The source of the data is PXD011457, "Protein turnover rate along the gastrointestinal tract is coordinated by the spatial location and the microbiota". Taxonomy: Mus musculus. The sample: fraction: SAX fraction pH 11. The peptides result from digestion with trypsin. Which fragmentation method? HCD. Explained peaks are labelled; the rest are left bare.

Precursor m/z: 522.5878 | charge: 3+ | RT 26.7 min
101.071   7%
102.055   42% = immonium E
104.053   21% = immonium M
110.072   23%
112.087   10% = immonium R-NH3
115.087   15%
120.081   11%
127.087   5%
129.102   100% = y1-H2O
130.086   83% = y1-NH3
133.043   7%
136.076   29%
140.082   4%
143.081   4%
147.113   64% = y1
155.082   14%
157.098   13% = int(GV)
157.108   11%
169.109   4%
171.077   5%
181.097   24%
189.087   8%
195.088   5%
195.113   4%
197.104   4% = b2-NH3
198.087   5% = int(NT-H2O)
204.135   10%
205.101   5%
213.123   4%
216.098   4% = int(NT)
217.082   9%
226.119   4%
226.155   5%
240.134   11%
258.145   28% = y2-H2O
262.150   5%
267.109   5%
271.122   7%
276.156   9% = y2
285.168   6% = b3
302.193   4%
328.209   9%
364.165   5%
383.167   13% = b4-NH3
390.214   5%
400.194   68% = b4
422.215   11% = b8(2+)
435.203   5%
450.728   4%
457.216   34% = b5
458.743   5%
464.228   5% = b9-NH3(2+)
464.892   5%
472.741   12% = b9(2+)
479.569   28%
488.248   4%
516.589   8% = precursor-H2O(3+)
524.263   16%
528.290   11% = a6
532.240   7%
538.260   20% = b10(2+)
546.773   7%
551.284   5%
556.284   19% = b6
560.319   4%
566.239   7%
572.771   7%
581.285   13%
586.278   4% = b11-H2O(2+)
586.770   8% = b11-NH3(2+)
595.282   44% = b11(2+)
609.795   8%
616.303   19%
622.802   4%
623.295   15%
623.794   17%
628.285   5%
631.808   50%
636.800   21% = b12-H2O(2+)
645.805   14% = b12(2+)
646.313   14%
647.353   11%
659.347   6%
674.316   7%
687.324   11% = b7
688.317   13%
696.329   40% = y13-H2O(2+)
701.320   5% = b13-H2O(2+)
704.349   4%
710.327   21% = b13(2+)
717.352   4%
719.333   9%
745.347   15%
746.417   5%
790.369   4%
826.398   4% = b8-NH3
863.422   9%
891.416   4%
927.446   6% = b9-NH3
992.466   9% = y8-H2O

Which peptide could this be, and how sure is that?
  RGADGVMRTMNTEK (0.99)

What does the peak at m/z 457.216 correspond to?
Peak m/z 457.216 -> b5: the first 5 residues (RGADG), charge 1+.

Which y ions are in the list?
y1 and y2.

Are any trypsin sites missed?
Count: 2. Location: after R1 and R8.

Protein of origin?
Phosphatidylinositol-binding clathrin assembly protein (Picalm, Q7M6Y3), residues 150 to 163.